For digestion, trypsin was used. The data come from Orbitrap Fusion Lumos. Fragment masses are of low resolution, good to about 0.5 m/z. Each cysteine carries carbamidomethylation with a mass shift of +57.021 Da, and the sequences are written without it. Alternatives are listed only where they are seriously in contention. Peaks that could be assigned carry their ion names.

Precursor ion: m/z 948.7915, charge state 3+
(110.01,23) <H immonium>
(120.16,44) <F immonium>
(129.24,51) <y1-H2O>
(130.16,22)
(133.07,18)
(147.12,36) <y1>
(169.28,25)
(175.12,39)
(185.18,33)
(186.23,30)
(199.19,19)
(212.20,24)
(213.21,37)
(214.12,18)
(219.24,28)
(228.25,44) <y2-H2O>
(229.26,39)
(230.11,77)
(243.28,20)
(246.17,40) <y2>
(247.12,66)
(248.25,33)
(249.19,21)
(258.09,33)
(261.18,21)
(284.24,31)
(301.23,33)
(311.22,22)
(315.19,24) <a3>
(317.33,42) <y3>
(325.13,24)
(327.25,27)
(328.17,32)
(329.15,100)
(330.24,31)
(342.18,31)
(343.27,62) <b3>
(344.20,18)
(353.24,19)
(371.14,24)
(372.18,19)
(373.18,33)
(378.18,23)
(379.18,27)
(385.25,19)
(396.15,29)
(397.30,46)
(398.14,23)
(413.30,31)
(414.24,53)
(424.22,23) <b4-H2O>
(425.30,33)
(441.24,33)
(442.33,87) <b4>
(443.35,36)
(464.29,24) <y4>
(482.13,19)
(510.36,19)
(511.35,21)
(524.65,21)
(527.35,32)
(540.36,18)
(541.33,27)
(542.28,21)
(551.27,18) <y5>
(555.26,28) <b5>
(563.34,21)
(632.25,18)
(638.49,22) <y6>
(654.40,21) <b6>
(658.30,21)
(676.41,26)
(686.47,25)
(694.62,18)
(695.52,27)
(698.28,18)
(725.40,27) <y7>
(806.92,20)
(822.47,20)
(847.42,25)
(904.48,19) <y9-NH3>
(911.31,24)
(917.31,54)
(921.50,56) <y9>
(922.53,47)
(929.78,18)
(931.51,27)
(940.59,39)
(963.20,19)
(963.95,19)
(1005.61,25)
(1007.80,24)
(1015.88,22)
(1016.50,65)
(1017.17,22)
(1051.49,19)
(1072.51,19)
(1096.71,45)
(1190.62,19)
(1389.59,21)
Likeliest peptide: IDNVLVCPNSNCISHAEPVSSSFAVK
Reliability: 99%
Elemental formula: C121H194N34O41S2
Calculated mass: 2843.3582 Da
Intensity explained: 23%
Backbone bonds with an ion: 12 of 25
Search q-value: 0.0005
Order taken from the database: I1-N3, C7-E17, P18-V19